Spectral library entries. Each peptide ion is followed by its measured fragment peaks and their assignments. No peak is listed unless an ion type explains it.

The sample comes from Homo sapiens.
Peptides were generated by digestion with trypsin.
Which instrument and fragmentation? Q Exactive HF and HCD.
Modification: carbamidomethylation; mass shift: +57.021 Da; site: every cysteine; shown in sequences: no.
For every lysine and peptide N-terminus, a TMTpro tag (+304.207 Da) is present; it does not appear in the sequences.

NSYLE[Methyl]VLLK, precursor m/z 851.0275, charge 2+
305.215 267 tag ion
356.218 38 int LE[Methyl]V
391.263 72 a1
419.258 353 b1
451.320 999 y1
478.294 75 a2
506.290 271 b2
564.405 572 y2
641.359 203 a3
651.344 83 b3-18
669.354 493 b3
677.489 583 y3
754.445 122 a4
776.558 265 y4
782.438 629 b4
842.017 45 parent-18^2
842.521 95 parent-17^2
897.502 62 a5
908.471 33 b5-17
919.617 236 y5
925.497 890 b5
996.570 96 a6
1024.565 772 b6
1032.701 137 y6
1137.649 495 b7
1195.766 59 y7
1250.734 185 b8
1282.796 67 y8
Confidence in the match: 90%

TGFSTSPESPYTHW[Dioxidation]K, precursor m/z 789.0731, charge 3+
110.072 573 imm(H)
120.081 100 imm(F)
136.076 396 imm(Y)
185.092 87 int SP
199.108 86 int PE-28
227.103 274 int PE
233.129 151 int PY-28
239.114 121 int TH
261.124 166 int PY
286.140 83 int TSP
296.125 192 int SPE-18
305.215 319 tag ion
314.135 300 int SPE
362.171 104 int PYT
403.728 436 y3^2
406.263 221 b1
451.321 999 y1
454.252 269 y4^2
463.284 175 b2
535.784 76 y5^2
582.359 84 a3
584.310 421 y6^2
610.354 379 b3
627.827 204 y7^2
652.367 219 y2-17
669.390 908 y2
679.375 91 b4-18
697.385 322 b4
740.874 174 y9^2
780.424 207 b5-18
798.432 321 b5
806.450 650 y3
867.456 338 b6-18
885.466 978 b6
907.498 382 y4
1070.561 144 y5
1083.559 90 a8
1111.561 338 b8
1167.614 363 y6
1170.597 79 a9
1180.580 106 b9-18
1198.593 306 b9
1254.646 112 y7
1480.742 156 y9
Confidence in the match: 90%

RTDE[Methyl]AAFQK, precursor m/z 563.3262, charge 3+
101.071 131 imm(Q)
120.081 503 imm(F)
305.215 222 tag ion
339.199 999 b3^2
402.215 101 b4-17^2
410.728 110 b4^2
446.247 137 b5^2
451.321 717 y1
481.765 230 b6^2
555.301 113 b7^2
555.802 134 b7^2 isotope
579.380 354 y2
605.332 93 y8-18^2
619.330 186 b8^2
660.365 278 b3-17
677.391 268 b3
726.447 218 y3
797.488 107 y4
803.425 159 b4-17
868.523 85 y5
874.461 175 b5-17
891.490 113 b5
934.528 166 a6
945.502 118 b6-17
962.522 196 b6
1011.585 144 y6
1081.599 219 a7
1109.593 173 b7
1209.659 106 a8
1237.657 146 b8
Confidence in the match: 90%

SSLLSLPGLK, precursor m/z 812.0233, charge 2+
183.149 98 int LP-28
211.145 41 int LP
305.214 166 tag ion
392.247 93 b1
451.320 322 y1
479.278 135 b2
564.364 129 a3
564.406 55 y2
592.363 221 b3
621.427 61 y3
705.448 218 b4
718.479 999 y4
764.484 58 a5
774.469 147 b5-18
792.480 326 b5
831.563 94 y5
877.574 70 a6
887.554 207 b6-18
905.564 193 b6
1031.678 37 y7
Confidence in the match: 99%